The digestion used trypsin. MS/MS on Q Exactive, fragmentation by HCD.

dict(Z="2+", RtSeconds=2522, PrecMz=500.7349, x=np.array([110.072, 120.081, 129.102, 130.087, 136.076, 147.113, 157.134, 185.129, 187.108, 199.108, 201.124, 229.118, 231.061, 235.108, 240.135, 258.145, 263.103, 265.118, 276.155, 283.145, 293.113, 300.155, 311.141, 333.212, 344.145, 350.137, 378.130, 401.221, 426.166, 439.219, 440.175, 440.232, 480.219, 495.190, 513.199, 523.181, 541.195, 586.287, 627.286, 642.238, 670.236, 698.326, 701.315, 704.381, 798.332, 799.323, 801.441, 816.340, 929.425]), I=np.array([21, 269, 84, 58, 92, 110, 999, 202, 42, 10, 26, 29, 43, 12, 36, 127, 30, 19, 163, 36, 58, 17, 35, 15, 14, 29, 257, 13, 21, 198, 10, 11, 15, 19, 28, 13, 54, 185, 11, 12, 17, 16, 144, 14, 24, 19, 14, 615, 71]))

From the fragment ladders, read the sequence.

Precursor m/z 500.7349 at 2+ works out to 999.455 Da neutral mass.

From a start of water plus a proton (19.018), the y ions read from the C-terminal end:
y1 147.113: +128.095 = K
y2 276.155: +129.042 = E
y3 439.219: +163.064 = Y
y4 586.287: +147.068 = F
y5 701.315: +115.028 = D
y6 816.340: +115.025 = D
y7 929.425: +113.085 = L/I
MH+ - last y ion: 71.04 = A

From the N-terminus, the b series, with one proton (1.007) as its origin:
b2 185.129: +184.122 = a gap that could be A + L/I
b3 300.155: +115.026 = D

It matches ALDDFYEK, which is 999.455 Da by calculation. Telling L from I takes more than these masses.

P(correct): 0.99
Identified fragments: [(120.081, "imm. F"), (129.102, "y1-H2O"), (130.087, "y1-NH3"), (136.076, "imm. Y"), (147.113, "y1"), (157.134, "a2"), (185.129, "b2"), (201.124, "int(LD-CO)"), (229.118, "int(LD)"), (231.061, "int(DD)"), (235.108, "int(DF-CO)"), (258.145, "y2-H2O"), (263.103, "int(DF)"), (265.118, "int(YE-CO)"), (276.155, "y2"), (283.145, "int(FY-CO)"), (293.113, "int(YE)"), (300.155, "b3"), (311.141, "int(FY)"), (344.145, "int(LDD)"), (378.130, "int(DDF)"), (426.166, "int(DFY)"), (439.219, "y3"), (541.195, "int(DDFY)"), (586.287, "y4"), (701.315, "y5"), (798.332, "y6-H2O"), (816.340, "y6"), (929.425, "y7")]